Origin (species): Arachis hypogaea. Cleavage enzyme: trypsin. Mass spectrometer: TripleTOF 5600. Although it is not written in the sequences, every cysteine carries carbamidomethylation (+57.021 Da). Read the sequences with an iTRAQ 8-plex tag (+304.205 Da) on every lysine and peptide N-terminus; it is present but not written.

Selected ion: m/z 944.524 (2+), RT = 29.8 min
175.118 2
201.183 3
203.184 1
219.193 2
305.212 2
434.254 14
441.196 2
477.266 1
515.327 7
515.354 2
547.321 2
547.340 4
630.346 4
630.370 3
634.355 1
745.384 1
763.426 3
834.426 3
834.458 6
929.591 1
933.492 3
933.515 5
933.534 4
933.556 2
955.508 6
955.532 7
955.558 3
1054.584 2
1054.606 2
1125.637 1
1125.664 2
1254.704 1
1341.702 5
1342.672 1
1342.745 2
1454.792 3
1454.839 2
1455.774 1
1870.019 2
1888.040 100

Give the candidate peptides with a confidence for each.
  EISEAVPIDDVAGIR (firm, 99%)

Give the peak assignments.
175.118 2 y1
201.183 3 none
203.184 1 none
219.193 2 none
305.212 2 intact tag
434.254 14 b1
441.196 2 internal PIDD
477.266 1 none
515.327 7 y5
515.354 2 none
547.321 2 none
547.340 4 b2
630.346 4 y6
630.370 3 none
634.355 1 none
745.384 1 y7
763.426 3 b4
834.426 3 none
834.458 6 b5
929.591 1 none
933.492 3 none
933.515 5 b6
933.534 4 none
933.556 2 none
955.508 6 none
955.532 7 y9
955.558 3 none
1054.584 2 y10
1054.606 2 none
1125.637 1 y11
1125.664 2 none
1254.704 1 none
1341.702 5 y13
1342.672 1 none
1342.745 2 none
1454.792 3 y14
1454.839 2 none
1455.774 1 none
1870.019 2 none
1888.040 100 prec

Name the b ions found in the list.
b1, b2, b4, b5 and b6.